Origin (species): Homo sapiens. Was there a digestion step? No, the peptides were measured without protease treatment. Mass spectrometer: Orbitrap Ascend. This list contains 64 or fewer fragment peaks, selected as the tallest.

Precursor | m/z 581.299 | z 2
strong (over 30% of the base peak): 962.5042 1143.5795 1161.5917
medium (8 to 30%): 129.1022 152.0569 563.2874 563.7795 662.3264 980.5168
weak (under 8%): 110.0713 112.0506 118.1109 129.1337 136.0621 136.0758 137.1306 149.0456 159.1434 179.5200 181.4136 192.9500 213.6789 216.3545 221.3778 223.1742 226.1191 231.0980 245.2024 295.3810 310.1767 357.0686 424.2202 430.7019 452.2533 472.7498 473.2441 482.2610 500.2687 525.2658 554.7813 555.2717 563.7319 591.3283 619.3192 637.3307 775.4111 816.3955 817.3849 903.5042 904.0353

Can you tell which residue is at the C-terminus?
Tyrosine [Y].

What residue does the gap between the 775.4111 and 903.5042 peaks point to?
The residue matching the gap of 128.0931 is lysine (K), residue mass 128.0950.

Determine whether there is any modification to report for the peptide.
None.

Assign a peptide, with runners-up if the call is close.
EEKLHTNKY
Probability: 0.99

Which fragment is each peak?
110.0713 imm(H)
136.0758 imm(Y)
231.0980 a2
310.1767 y2
424.2202 y3
452.2533 y7^2
482.2610 b4-H2O
500.2687 b4
525.2658 y4
619.3192 b5-H2O
637.3307 b5
662.3264 y5
775.4111 y6
903.5042 y7
962.5042 b8-H2O
980.5168 b8
1161.5917 parent

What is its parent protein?
Lysine-specific demethylase 2A (KDM2A, Q9Y2K7), residues 41 to 49.

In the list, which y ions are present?
y2, y3, y4, y5, y6 and y7.

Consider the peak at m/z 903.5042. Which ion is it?
Peak at m/z 903.5042, assigned y7: the last 7 residues (KLHTNKY), charge 1+.